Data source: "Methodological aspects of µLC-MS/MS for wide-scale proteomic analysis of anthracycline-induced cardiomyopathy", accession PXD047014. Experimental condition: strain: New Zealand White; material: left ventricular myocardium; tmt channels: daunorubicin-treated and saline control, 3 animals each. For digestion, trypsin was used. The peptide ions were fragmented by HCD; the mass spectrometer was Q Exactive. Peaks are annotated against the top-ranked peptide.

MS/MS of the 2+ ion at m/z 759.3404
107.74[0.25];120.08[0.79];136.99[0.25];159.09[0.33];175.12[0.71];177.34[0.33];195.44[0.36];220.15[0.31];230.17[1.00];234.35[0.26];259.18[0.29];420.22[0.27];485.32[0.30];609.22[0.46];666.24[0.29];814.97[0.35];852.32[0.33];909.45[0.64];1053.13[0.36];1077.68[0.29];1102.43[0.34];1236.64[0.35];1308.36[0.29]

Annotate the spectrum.
120.08	imm(F)
159.09	imm(W)
175.12	y1+
230.17	cleaved tag
420.22	y4+
609.22	b3+
666.24	b4+
852.32	b5+
909.45	y8+

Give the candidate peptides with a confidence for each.
(tmt)-C(mmts)DDGWFVGTSR
How sure: 0.99
Close rivals: nothing close